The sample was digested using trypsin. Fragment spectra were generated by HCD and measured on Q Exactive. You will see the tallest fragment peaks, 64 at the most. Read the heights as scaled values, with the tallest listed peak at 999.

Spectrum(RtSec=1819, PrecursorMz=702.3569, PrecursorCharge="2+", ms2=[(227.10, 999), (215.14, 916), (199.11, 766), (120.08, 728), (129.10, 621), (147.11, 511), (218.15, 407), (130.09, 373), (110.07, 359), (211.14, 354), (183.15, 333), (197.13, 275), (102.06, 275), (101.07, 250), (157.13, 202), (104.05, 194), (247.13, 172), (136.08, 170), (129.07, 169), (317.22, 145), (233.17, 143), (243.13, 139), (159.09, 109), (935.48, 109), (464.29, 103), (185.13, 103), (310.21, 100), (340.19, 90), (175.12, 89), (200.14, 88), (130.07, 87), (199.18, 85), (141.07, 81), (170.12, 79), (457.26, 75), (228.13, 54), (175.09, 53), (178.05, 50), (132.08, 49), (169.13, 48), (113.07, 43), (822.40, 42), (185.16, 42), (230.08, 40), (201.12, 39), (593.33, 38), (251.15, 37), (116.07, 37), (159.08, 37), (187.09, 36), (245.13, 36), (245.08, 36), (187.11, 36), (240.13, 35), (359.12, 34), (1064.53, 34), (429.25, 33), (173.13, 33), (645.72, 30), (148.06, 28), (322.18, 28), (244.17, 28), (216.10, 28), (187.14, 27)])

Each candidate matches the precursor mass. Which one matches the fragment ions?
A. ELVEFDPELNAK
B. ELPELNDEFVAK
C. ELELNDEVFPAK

B, namely ELPELNDEFVAK.

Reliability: 99%
Identified fragments: 147.11 is y1 +K, 218.15 is y2 +A, 317.22 is y3 +V, 464.29 is y4 +F, 593.33 is y5 +E, 822.40 is y7 +ND, 935.48 is y8 +L, 1064.53 is y9 +E, 243.13 is b2 +EL, 340.19 is b3 +P, 129.10 is y1-H2O, 130.09 is y1-NH3, 200.14 is y2-H2O, 201.12 is y2-NH3, 322.18 is b3-H2O, 102.06 is a1, 215.14 is a2, 359.12 is int NDE, 120.08 is Imm-F